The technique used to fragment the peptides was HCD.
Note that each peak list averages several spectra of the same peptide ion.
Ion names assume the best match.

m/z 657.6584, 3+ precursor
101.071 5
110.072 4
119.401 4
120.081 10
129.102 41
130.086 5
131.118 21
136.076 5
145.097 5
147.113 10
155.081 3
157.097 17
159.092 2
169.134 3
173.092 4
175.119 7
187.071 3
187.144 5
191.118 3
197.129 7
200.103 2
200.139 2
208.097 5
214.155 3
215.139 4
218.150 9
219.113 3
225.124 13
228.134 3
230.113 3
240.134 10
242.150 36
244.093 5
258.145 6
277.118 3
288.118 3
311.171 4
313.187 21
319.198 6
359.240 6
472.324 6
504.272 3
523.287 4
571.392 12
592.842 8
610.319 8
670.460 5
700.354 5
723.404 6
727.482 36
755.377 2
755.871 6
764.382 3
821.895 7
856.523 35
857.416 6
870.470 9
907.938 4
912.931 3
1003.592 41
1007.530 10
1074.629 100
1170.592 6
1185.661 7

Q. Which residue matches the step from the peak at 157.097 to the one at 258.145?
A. gap=101.048; residue=threonine (T); residue mass=101.048

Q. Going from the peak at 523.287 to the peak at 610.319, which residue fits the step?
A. For a gap of 87.032, the match is serine (S), with residue mass 87.032.

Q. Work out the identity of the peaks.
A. {"147.113": "y1 +K", "218.150": "y2 +A", "319.198": "y3 +T", "523.287": "y5 +GF", "610.319": "y6 +S", "723.404": "y7 +L", "870.470": "y8 +F", "1007.530": "y9 +H", "504.272": "y9^2", "1170.592": "y10 +Y", "700.354": "y12^2 +TQ", "764.382": "y13^2 +Q", "821.895": "y14^2 +D", "857.416": "y15^2 +A", "907.938": "y16^2 +T", "157.097": "b1 +[+43.0058]-L", "258.145": "b2 +T", "912.931": "b16^2", "130.086": "y1-NH3", "200.139": "y2-H2O", "225.124": "y4-NH3^2", "755.377": "y13-H2O^2", "755.871": "y13-NH3^2", "240.134": "b2-H2O", "311.171": "b3-H2O", "129.102": "a1", "288.118": "TAD internal", "101.071": "Q immonium", "110.072": "H immonium", "120.081": "F immonium", "136.076": "Y immonium"}

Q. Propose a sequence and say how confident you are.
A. [+43.0058]-LTADQTQYHFLSGFTAK (high)